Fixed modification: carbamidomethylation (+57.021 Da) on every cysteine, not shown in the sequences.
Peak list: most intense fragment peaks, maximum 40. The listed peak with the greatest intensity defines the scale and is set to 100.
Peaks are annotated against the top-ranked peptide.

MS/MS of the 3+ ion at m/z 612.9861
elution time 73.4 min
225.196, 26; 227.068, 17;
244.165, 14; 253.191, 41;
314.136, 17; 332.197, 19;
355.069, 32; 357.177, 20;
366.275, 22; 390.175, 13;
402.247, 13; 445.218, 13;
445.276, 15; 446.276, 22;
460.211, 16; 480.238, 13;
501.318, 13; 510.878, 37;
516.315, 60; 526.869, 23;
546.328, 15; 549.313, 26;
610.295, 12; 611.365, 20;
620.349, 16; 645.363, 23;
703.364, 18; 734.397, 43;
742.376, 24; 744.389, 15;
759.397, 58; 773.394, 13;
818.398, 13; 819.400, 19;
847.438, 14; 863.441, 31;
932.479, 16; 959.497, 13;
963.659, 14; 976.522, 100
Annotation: 332.197 [y3+] | 357.177 [internal LNE] | 445.276 [y4+] | 516.315 [y5+] | 645.363 [y6+] | 703.364 [b6+] | 742.376 [y7-NH3+] | 759.397 [y7+] | 818.398 [b7+]
Best candidate: TLVM(+15.99)LEDFLNEALANK, 90%
Modifications: oxidation on M4
Monoisotopic mass: 1835.9339 Da
Precursor mass error: +1.4 ppm
Intensity explained: 26%
Bond coverage: 7 of 15
Stretches of unproven order: T1-E6, F8-L9, A14-K16

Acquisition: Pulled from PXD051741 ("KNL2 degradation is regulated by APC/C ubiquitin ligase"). The biological material was derived from Arabidopsis thaliana. Sample details: extract: IgG bead affinity purification, in-gel tryptic digest. Proteins were cut into peptides with trypsin. Data acquired on maXis.